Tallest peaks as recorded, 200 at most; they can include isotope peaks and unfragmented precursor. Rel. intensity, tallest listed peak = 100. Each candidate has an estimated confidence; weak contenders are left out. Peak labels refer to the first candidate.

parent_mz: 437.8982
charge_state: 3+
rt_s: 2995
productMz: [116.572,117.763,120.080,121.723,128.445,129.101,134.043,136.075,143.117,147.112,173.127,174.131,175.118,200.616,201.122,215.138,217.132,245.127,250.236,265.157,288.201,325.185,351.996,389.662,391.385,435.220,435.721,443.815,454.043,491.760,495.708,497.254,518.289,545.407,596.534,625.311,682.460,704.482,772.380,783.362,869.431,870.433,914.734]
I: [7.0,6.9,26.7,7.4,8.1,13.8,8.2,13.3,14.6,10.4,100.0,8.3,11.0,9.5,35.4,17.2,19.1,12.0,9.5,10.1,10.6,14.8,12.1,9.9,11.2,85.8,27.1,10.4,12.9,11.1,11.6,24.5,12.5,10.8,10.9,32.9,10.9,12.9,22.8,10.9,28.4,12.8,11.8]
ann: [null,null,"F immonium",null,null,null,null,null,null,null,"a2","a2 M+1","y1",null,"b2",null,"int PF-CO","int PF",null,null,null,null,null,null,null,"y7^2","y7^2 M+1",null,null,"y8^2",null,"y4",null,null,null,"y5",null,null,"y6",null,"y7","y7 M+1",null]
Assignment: SLELPFQGAH[Carbamidomethyl]R
Confidence: 70%
Competing matches: other [30%]

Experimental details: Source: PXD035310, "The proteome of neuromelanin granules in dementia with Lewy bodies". The sample originates from Homo sapiens. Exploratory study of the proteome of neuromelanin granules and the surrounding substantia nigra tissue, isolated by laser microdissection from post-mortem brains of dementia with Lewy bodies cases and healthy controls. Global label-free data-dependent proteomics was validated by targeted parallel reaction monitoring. Digestion was done with trypsin. Instrument and fragmentation method: Orbitrap Fusion Lumos, HCD.